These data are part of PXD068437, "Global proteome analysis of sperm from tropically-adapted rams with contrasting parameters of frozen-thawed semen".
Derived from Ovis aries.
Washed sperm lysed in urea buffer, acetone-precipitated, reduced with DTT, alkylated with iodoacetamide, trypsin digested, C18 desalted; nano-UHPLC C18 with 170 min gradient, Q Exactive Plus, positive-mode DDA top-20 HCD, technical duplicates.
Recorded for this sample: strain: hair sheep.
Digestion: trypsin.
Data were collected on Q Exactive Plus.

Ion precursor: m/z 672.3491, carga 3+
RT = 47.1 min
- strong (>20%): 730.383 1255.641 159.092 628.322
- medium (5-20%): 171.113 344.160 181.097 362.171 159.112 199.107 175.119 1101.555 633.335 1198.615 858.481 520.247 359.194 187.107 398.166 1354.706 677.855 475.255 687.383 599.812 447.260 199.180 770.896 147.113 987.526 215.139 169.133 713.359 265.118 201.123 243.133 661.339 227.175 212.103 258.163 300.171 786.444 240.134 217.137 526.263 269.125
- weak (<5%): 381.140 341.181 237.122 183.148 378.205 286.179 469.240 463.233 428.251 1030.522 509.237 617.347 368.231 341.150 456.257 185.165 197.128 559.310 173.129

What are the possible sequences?
PTYLWVGPNEKPLSGSNR - 0.99

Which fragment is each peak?
y7 = 730.383, y12 = 1255.641, immonium W = 159.092, y12^2+ = 628.322, a2 = 171.113, b3-H2O = 344.160, b2-H2O = 181.097, b3 = 362.171, b2 = 199.107, y1 = 175.119, y10 = 1101.555, y6 = 633.335, y11 = 1198.615, y8 = 858.481, y5 = 520.247, int(GPNE) = 398.166, y13 = 1354.706, y13^2+ = 677.855, b4 = 475.255, y11^2+ = 599.812, a4 = 447.260, y14^2+ = 770.896, y9 = 987.526, y7-NH3 = 713.359, int(TY) = 265.118, int(LS) = 201.123, b5 = 661.339, int(PN) = 212.103, int(LW) = 300.171, int(GPN) = 269.125, int(TY-CO) = 237.122, int(TYL) = 378.205, int(PNEK) = 469.240, int(YLW) = 463.233, int(LWVG) = 456.257, int(LS-CO) = 173.129

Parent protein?
Zona pellucida binding protein 2 (ZPBP2, A0AC11BFT2), residues 67 to 84; it is shared, with other genes numbering 1.

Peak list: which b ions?
b2, b3, b4 and b5.